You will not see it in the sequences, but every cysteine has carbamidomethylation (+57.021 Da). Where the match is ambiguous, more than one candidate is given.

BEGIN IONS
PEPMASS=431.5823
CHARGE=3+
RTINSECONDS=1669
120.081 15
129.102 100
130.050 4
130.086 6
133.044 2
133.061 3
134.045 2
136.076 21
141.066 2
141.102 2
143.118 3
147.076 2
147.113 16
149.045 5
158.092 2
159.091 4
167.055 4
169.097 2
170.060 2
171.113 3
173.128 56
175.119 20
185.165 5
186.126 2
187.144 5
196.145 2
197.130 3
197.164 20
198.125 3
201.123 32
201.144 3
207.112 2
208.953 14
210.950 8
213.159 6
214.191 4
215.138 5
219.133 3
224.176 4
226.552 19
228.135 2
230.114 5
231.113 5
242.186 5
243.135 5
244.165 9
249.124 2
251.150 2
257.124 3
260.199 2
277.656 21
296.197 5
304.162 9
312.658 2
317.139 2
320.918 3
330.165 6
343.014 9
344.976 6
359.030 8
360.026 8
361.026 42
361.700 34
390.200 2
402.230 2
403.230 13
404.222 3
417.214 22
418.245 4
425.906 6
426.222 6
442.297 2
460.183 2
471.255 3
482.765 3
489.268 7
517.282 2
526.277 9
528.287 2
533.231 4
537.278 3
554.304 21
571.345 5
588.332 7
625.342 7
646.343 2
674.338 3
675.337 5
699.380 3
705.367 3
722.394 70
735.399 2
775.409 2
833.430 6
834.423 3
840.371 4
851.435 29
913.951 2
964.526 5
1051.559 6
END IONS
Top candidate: KISIEPAHLER
How sure: secure
Calculated mass: 1291.7248 Da
Error: +0.2 ppm
Backbone bonds with an ion: 8 of 10
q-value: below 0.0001
From protein: L-lysine 2,3-aminomutase (Ferpe_0541, H9UAY6)
Location: 399-409
Neutral mass: 1291.725 Da
Residues the ladder does not order: K1-I2, H8-L9
What each peak is:
158.092 y1-NH3
175.119 y1
214.191 a2
224.176 b2-H2O
242.186 b2
277.656 y4++
304.162 y2
330.165 internal SIE
361.700 y6++
417.214 y7-H2O++
425.906 p-NH3+++
426.222 y7++
482.765 y8++
526.277 y9++
537.278 y4-NH3
554.304 y4
571.345 b5
625.342 y5
705.367 y6-NH3
722.394 y6
833.430 y7-H2O
851.435 y7
964.526 y8
1051.559 y9

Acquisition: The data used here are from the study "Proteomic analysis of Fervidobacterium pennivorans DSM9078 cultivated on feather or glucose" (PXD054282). In terms of species, the sample is from Fervidobacterium pennivorans DSM 9078. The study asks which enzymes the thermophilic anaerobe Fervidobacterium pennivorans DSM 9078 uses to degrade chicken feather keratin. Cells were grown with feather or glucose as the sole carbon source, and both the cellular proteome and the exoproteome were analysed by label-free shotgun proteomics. Experimental condition: strain: DSM 9078; genome: CP003260. The proteins had been digested by trypsin. MS/MS acquired on Orbitrap Exploris 480.